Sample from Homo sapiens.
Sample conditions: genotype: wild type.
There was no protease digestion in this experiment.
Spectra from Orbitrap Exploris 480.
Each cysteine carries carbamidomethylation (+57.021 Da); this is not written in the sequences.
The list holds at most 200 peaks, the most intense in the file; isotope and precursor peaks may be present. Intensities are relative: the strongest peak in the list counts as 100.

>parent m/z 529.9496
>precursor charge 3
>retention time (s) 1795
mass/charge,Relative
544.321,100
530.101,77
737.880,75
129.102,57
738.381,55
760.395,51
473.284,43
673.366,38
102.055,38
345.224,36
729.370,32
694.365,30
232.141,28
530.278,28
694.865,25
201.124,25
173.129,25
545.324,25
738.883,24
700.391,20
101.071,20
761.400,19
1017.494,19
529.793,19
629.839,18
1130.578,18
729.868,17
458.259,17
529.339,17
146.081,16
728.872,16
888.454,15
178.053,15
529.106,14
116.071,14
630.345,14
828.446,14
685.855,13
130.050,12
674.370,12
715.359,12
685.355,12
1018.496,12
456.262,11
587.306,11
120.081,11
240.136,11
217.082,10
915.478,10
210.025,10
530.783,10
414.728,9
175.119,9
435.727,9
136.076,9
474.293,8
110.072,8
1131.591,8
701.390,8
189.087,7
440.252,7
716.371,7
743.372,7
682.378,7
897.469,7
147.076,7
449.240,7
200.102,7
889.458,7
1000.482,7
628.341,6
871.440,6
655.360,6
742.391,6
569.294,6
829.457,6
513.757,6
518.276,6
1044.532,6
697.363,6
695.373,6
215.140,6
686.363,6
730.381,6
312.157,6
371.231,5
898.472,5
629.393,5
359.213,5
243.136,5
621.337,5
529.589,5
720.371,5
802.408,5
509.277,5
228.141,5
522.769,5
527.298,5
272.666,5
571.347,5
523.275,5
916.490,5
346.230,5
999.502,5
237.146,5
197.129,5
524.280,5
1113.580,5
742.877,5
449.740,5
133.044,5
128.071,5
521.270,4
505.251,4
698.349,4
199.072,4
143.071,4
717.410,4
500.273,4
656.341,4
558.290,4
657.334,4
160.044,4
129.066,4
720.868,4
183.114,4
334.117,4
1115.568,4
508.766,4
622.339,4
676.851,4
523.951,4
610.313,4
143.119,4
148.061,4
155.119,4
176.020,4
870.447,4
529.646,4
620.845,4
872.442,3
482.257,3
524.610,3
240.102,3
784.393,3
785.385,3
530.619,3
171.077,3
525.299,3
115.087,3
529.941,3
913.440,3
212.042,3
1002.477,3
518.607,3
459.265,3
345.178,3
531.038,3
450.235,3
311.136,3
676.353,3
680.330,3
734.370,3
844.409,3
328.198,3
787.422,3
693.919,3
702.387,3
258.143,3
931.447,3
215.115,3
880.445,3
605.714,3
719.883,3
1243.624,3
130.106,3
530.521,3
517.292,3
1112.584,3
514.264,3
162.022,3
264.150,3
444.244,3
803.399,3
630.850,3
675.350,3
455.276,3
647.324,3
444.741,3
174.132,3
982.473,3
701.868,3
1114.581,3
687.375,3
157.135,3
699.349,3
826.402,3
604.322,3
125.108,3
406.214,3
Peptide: LSEKLEQSEAQLGR (firm, 99%)
Chemical formula: C66H114N20O25; Precursor error: +0.4 ppm; Intensity explained: 65%; Protein: COP9 signalosome complex subunit 5 (COPS5, Q92905); Taxon: Homo sapiens; Neutral mass: 1586.827 Da
Interpreted peaks:
m/z 175.12: y1
m/z 232.14: y2
m/z 345.22: y3
m/z 473.28: y4
m/z 237.15: y4++
m/z 544.32: y5
m/z 272.67: y5++
m/z 673.37: y6
m/z 760.40: y7
m/z 888.45: y8
m/z 1017.49: y9
m/z 1130.58: y10
m/z 629.84: y11++
m/z 694.37: y12++
m/z 737.88: y13++
m/z 201.12: b2
m/z 458.26: b4
m/z 571.35: b5
m/z 700.39: b6
m/z 828.45: b7
m/z 414.73: b7++
m/z 915.48: b8
m/z 1044.53: b9
m/z 522.77: b9++
m/z 1115.57: b10
m/z 558.29: b10++
m/z 1243.62: b11
m/z 215.12: y2-NH3
m/z 328.20: y3-NH3
m/z 455.28: y4-H2O
m/z 456.26: y4-NH3
m/z 527.30: y5-NH3
m/z 264.15: y5-NH3++
m/z 655.36: y6-H2O
m/z 656.34: y6-NH3
m/z 742.39: y7-H2O
m/z 743.37: y7-NH3
m/z 870.45: y8-H2O
m/z 871.44: y8-NH3
m/z 435.73: y8-H2O++
m/z 1000.48: y9-NH3
m/z 1112.58: y10-H2O
m/z 620.85: y11-H2O++
m/z 621.34: y11-NH3++
m/z 685.36: y12-H2O++
m/z 685.86: y12-NH3++
m/z 728.87: y13-H2O++
m/z 729.37: y13-NH3++
m/z 183.11: b2-H2O
m/z 312.16: b3-H2O
m/z 440.25: b4-H2O
m/z 682.38: b6-H2O
m/z 406.21: b7-NH3++
m/z 897.47: b8-H2O
m/z 449.24: b8-H2O++
m/z 513.76: b9-H2O++
m/z 173.13: a2
m/z 523.95: p-H2O+++
m/z 189.09: internal SE-CO
m/z 199.07: internal SE-H2O
m/z 200.10: internal AQ
m/z 215.14: internal LE-CO
m/z 217.08: internal SE
m/z 240.14: internal EK-H2O
m/z 243.14: internal LE
m/z 258.14: internal EK
m/z 345.18: internal SEK
m/z 371.23: internal EKL
m/z 500.27: internal EKLE
m/z 101.07: imm Q
m/z 102.06: imm E
m/z 174.13: a2 isotope
m/z 346.23: y3 isotope
m/z 449.74: b8-H2O++ isotope
m/z 459.27: b4 isotope
m/z 523.28: b9++ isotope
m/z 524.28: p-H2O+++ isotope
m/z 524.61: p-H2O+++ 2nd isotope
m/z 545.32: y5 isotope
m/z 630.35: y11++ isotope
m/z 630.85: y11++ 2nd isotope
m/z 674.37: y6 isotope
m/z 686.36: y12-NH3++ isotope
m/z 694.87: y12++ isotope
m/z 695.37: y12++ 2nd isotope
m/z 701.39: b6 isotope
m/z 702.39: b6 2nd isotope
m/z 729.87: y13-NH3++ isotope
m/z 738.38: y13++ isotope
m/z 738.88: y13++ 2nd isotope
m/z 761.40: y7 isotope
m/z 872.44: y8-NH3 isotope
m/z 889.46: y8 isotope
m/z 898.47: b8-H2O isotope
m/z 1018.50: y9 isotope
m/z 1131.59: y10 isotope